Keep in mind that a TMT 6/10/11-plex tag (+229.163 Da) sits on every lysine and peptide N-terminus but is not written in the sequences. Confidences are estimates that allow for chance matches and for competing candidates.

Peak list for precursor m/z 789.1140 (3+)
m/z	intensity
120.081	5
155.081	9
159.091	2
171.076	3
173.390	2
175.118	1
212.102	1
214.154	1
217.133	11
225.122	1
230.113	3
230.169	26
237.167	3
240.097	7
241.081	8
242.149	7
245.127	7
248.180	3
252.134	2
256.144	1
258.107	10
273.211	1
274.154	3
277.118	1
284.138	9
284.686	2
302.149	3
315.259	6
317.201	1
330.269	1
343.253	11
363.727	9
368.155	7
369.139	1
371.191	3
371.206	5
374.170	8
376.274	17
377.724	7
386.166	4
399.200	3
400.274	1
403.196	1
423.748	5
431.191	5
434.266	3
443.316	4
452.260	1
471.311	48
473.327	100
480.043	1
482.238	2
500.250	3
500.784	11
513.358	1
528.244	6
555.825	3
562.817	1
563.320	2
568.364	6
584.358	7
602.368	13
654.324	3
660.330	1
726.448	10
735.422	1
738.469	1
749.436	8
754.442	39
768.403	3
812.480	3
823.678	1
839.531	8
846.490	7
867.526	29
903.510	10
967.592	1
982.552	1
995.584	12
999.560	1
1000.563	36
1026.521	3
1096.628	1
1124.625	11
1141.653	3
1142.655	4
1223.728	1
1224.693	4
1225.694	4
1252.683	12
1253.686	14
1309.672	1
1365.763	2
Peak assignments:
376.274 y1 +K
473.327 y2 +P
237.167 y2^2
602.368 y3 +E
749.436 y4 +F
846.490 y5 +P
423.748 y5^2
903.510 y6 +G
452.260 y6^2
1000.563 y7 +P
500.784 y7^2
343.253 b1 +L
471.311 b2 +Q
568.364 b3 +P
754.442 b4 +W
867.526 b5 +I
995.584 b6 +Q
1124.625 b7 +E
1252.683 b8 +Q
1365.763 b9 +I
584.358 y3-H2O
982.552 y7-H2O
1096.628 y8-NH3
315.259 a1
443.316 a2
726.448 a4
839.531 a5
967.592 a6
1224.693 a8
155.081 internal PG
214.154 internal IQ-CO
217.133 internal PF-CO
230.113 internal QE-CO
240.097 internal QE-H2O
242.149 internal IQ
245.127 internal PF
252.134 internal PGP
256.144 internal PW-CO
258.107 internal QE
277.118 internal FE
284.138 internal PW
302.149 internal GPF
368.155 internal QEQ-H2O
371.191 internal IQE
374.170 internal PFE
386.166 internal QEQ
399.200 internal PGPF
431.191 internal GPFE
528.244 internal PGPFE
654.324 internal PWIQE
120.081 imm. F
159.091 imm. W
230.169 intact tag
1225.694 a8+i
1253.686 b8+i
Sequence: LQPWIQEQIPGPFEPK 99%
PTMs: only the fixed ones
Monoisotopic mass: 2364.3247 Da
Share of listed intensity explained: 86%
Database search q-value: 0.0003
Precursor neutral mass: 2364.320 Da

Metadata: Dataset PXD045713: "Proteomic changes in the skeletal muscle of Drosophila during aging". Derived from Drosophila melanogaster. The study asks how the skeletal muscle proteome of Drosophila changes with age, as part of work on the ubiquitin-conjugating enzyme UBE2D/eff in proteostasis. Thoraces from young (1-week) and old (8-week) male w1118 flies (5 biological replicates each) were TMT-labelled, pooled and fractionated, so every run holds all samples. Recorded for this sample: run type: fraction series; strain: w1118; material: thorax (skeletal muscle), male; mixed conditions: age 1 week and 8 weeks; fraction: 4. Proteolysis: trypsin. MS instrument: Orbitrap Fusion | fragmentation: HCD.